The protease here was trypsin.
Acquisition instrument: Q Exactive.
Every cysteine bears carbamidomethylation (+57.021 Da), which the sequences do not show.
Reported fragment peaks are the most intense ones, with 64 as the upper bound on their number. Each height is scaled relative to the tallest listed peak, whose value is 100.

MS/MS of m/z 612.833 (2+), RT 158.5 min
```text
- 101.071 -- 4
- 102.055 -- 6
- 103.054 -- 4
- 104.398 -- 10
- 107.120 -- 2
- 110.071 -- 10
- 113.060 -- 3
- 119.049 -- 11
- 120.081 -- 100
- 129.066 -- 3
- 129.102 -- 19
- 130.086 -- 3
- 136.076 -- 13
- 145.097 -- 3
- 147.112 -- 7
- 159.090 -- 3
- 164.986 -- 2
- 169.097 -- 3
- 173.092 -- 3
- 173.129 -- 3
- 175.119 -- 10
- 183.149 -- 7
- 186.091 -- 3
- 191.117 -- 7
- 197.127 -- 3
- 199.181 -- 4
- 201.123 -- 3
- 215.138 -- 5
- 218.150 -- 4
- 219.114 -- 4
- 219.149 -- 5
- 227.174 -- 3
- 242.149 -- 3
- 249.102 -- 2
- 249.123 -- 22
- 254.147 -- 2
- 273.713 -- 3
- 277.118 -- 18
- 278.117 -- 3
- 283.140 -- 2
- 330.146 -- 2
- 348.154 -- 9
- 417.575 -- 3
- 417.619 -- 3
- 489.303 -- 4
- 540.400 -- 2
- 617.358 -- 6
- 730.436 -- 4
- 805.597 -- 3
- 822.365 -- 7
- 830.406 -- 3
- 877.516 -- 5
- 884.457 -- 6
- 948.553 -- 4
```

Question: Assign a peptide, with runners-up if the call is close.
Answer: FEAFLQATVAK (99%)

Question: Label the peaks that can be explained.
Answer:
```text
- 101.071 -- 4 imm. Q
- 102.055 -- 6 imm. E
- 103.054 -- 4 unassigned
- 104.398 -- 10 unassigned
- 107.120 -- 2 unassigned
- 110.071 -- 10 unassigned
- 113.060 -- 3 unassigned
- 119.049 -- 11 unassigned
- 120.081 -- 100 imm. F
- 129.066 -- 3 unassigned
- 129.102 -- 19 y1-H2O
- 130.086 -- 3 y1-NH3
- 136.076 -- 13 unassigned
- 145.097 -- 3 internal AT-CO
- 147.112 -- 7 y1
- 159.090 -- 3 unassigned
- 164.986 -- 2 unassigned
- 169.097 -- 3 unassigned
- 173.092 -- 3 internal AT
- 173.129 -- 3 unassigned
- 175.119 -- 10 unassigned
- 183.149 -- 7 unassigned
- 186.091 -- 3 unassigned
- 191.117 -- 7 internal AF-CO
- 197.127 -- 3 unassigned
- 199.181 -- 4 unassigned
- 201.123 -- 3 y2-NH3
- 215.138 -- 5 unassigned
- 218.150 -- 4 y2
- 219.114 -- 4 internal AF
- 219.149 -- 5 unassigned
- 227.174 -- 3 unassigned
- 242.149 -- 3 internal LQ
- 249.102 -- 2 unassigned
- 249.123 -- 22 a2
- 254.147 -- 2 unassigned
- 273.713 -- 3 unassigned
- 277.118 -- 18 b2
- 278.117 -- 3 unassigned
- 283.140 -- 2 unassigned
- 330.146 -- 2 b3-H2O
- 348.154 -- 9 b3
- 417.575 -- 3 unassigned
- 417.619 -- 3 unassigned
- 489.303 -- 4 y5
- 540.400 -- 2 unassigned
- 617.358 -- 6 y6
- 730.436 -- 4 y7
- 805.597 -- 3 unassigned
- 822.365 -- 7 unassigned
- 830.406 -- 3 unassigned
- 877.516 -- 5 y8
- 884.457 -- 6 unassigned
- 948.553 -- 4 y9
```